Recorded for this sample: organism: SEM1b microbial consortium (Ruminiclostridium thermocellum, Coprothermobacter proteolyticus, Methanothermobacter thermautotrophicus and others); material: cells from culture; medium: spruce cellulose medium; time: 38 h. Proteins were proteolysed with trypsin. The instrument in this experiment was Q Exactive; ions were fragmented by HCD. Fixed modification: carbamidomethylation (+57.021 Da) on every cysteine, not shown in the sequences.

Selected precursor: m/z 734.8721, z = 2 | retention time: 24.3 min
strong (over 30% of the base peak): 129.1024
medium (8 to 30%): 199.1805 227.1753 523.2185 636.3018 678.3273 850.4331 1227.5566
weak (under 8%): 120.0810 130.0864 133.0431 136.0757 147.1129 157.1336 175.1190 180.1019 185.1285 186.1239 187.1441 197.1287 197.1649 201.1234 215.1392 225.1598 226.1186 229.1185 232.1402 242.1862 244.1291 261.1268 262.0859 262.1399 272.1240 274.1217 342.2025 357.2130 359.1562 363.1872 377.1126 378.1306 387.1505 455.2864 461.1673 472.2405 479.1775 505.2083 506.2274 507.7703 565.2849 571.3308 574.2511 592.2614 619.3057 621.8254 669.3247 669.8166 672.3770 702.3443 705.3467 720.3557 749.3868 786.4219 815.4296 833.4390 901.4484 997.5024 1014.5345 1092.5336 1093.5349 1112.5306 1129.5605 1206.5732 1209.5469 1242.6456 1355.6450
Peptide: IKDDFTIVCTEK, 0.45; IKDDFTVICTEK, 0.25; none of these, 0.30
Two adjacent residues could be the other way round.
Measured neutral mass: 1467.730 Da
Peak labels, assuming the first: y1 147.1129 | y5 636.3018 | y6 749.3868 | y7 850.4331 | y8 997.5024 | y9 1112.5306 | y10 1227.5566 | y11 1355.6450 | y11 2+ 678.3273 | b2 242.1862 | b3 357.2130 | b4 472.2405 | b5 619.3057 | b6 720.3557 | b7 833.4390 | b9 1092.5336 | y1-H2O 129.1024 | y1-NH3 130.0864 | y10-H2O 1209.5469 | y11-H2O 2+ 669.3247 | y11-NH3 2+ 669.8166 | b2-NH3 225.1598 | b6-H2O 702.3443 | b7-H2O 815.4296 | int. KDD 359.1562 | int. DDF 378.1306 | int. DDFT 479.1775 | int. KDDF 506.2274 | F immonium 120.0810 | C(cam) immonium 133.0431 | b9 13C 1093.5349